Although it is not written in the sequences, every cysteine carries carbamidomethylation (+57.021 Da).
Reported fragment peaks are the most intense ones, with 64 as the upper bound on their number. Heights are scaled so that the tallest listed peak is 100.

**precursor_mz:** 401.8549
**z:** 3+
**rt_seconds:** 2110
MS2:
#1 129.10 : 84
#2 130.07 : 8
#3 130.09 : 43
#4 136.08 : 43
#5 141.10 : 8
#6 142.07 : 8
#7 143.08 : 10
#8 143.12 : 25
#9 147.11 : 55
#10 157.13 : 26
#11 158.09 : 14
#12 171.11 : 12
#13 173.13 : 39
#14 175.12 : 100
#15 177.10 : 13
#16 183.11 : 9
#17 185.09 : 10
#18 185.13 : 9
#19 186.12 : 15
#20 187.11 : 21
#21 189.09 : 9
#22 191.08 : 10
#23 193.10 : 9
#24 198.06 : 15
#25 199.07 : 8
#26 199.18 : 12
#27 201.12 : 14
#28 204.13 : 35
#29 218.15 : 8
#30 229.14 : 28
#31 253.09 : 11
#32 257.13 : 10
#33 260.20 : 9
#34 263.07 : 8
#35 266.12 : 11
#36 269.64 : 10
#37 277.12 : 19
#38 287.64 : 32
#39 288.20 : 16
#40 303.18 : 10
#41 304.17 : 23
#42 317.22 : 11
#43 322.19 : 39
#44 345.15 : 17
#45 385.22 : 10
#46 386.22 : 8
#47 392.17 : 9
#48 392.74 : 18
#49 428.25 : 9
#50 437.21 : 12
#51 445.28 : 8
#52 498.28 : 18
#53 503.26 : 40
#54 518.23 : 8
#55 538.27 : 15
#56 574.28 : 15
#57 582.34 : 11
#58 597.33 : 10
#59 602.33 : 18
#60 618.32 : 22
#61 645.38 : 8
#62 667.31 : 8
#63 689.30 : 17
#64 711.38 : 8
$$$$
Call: M(ox)MDVEHQIGK, probability 0.50 or MM(ox)DVEHQIGK, probability 0.45
Same sequence; the site is what is uncertain.
Observed mass: 1202.543 Da
Fragment ions (top candidate): 147.11 is y1 +K, 204.13 is y2 +G, 317.22 is y3 +I, 445.28 is y4 +Q, 582.34 is y5 +H, 711.38 is y6 +E, 129.10 is y1-H2O, 130.09 is y1-NH3, 186.12 is y2-H2O, 187.11 is y2-NH3, 428.25 is y4-NH3

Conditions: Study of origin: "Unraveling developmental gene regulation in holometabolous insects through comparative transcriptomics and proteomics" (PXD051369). In terms of species, the sample is from Bombyx mori. Sample details: material: whole animal; time: egg, freshly laid (white); stage: egg. Digestion protease: trypsin. The instrument was Orbitrap Exploris 480, and the fragmentation method was HCD.